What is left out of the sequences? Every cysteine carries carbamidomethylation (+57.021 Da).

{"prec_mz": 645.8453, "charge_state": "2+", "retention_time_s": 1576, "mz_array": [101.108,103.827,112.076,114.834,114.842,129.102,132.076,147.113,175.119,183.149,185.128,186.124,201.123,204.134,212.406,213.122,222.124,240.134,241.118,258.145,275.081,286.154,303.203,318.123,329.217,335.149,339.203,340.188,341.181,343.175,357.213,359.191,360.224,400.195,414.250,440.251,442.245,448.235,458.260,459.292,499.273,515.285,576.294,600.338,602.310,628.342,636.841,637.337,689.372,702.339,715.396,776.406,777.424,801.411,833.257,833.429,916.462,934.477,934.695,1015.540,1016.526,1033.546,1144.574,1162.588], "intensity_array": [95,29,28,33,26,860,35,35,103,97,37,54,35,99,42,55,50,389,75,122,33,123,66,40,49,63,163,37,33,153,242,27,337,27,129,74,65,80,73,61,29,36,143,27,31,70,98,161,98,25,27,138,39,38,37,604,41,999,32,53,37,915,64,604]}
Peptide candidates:
#1 KEVTGSIQLCR [high, 99%]
Chemical formula: C53H95N17O18S; Calculated monoisotopic mass: 1289.6762 Da; Precursor mass error: -0.1 ppm; Matched intensity: 67%; Cleavages seen: 10 of 10; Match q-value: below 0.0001; Protein: Sarcoplasmic/endoplasmic reticulum calcium ATPase 1 (Atp2a1, Q8R429); Protein positions: 605-615
Interpreted peaks: 101.108 a1+, 175.119 y1+, 201.123 int(VT), 240.134 b2-H2O+, 241.118 b2-NH3+, 258.145 b2+, 318.123 y2-NH3+, 329.217 a3+, 335.149 y2+, 339.203 b3-H2O+, 340.188 b3-NH3+, 357.213 b3+, 359.191 int(TGSI), 440.251 b4-H2O+, 448.235 y3+, 458.260 b4+, 515.285 b5+, 576.294 y4+, 602.310 b6+, 636.841 p-H2O++, 637.337 p-NH3++, 689.372 y5+, 715.396 b7+, 776.406 y6+, 833.429 y7+, 916.462 y8-H2O+, 934.477 y8+, 1015.540 y9-H2O+, 1016.526 y9-NH3+, 1033.546 y9+, 1144.574 y10-H2O+, 1162.588 y10+

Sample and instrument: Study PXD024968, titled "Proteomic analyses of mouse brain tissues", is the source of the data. The sample derives from Mus musculus. The protein sample was treated with trypsin for digestion. MS2 spectra: HCD, acquired on Q Exactive HF.